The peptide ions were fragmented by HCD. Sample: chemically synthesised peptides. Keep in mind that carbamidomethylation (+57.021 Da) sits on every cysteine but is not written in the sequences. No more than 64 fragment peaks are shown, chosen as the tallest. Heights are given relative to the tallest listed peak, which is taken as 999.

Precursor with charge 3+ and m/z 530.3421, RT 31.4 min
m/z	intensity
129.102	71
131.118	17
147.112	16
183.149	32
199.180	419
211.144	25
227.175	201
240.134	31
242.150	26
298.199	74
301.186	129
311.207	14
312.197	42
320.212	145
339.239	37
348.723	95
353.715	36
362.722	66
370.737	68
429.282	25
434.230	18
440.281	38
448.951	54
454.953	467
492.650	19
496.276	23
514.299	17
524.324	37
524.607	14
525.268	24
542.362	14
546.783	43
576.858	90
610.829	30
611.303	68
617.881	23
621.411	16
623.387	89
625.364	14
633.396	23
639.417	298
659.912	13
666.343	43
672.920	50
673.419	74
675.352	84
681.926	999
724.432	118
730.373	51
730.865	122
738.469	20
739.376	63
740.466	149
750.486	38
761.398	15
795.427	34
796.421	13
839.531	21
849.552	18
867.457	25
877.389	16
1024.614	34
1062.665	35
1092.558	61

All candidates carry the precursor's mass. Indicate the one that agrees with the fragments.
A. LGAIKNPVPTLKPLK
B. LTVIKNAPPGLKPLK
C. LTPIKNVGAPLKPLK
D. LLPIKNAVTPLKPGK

Result: D, LLPIKNAVTPLKPGK.

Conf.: 99%
What each peak is: 147.112: y1, 301.186: y3, 429.282: y4, 542.362: y5, 639.417: y6, 320.212: y6++, 740.466: y7, 370.737: y7++, 839.531: y8, 1024.614: y10, 576.858: y11++, 633.396: y12++, 681.926: y13++, 454.953: y13+++, 738.469: y14++, 492.650: y14+++, 227.175: b2, 750.486: b7, 849.552: b8, 129.102: y1-H2O, 672.920: y13-H2O++, 673.419: y13-NH3++, 199.180: a2, 183.149: internal LP-CO, 211.144: internal LP, 339.239: internal PIK, 623.387: internal PIKNAV